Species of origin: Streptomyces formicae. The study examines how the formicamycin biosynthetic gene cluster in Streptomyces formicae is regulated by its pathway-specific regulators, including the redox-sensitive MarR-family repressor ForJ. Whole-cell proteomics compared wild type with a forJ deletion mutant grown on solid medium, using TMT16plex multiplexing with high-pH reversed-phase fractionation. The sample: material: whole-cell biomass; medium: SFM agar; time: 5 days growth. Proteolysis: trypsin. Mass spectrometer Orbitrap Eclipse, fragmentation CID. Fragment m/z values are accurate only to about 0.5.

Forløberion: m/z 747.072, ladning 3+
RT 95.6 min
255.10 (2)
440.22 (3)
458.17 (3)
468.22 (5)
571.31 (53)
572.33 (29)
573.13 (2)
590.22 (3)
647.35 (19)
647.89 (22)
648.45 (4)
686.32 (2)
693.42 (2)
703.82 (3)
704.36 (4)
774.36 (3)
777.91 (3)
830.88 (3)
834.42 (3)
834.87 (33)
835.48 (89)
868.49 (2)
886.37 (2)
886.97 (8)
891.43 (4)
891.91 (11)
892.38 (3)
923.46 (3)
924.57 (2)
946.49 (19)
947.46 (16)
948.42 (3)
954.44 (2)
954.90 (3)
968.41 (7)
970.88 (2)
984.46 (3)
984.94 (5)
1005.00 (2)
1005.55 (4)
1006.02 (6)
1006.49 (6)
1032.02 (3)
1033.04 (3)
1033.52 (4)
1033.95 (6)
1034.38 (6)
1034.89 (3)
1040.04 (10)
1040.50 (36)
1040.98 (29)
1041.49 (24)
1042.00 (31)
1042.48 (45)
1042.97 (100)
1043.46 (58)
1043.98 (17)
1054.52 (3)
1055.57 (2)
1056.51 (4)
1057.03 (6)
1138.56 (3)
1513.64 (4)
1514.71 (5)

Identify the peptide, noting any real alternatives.
[+304.2071]-YYDK[+304.2071]DLFDLWPR [near certain, 99%]

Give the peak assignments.
458.17 is y3 | 571.31 is y4 | 686.32 is y5 | 946.49 is y7 | 468.22 is b1 | 647.35 is b5(2+) | 703.82 is b6(2+) | 834.87 is b8(2+) | 891.91 is b9(2+) | 984.46 is b10(2+) | 1033.04 is b11(2+) | 255.10 is y2-NH3

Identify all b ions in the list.
b1, b5, b6, b8, b9, b10 and b11.

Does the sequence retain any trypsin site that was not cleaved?
It contains 1, located after K4.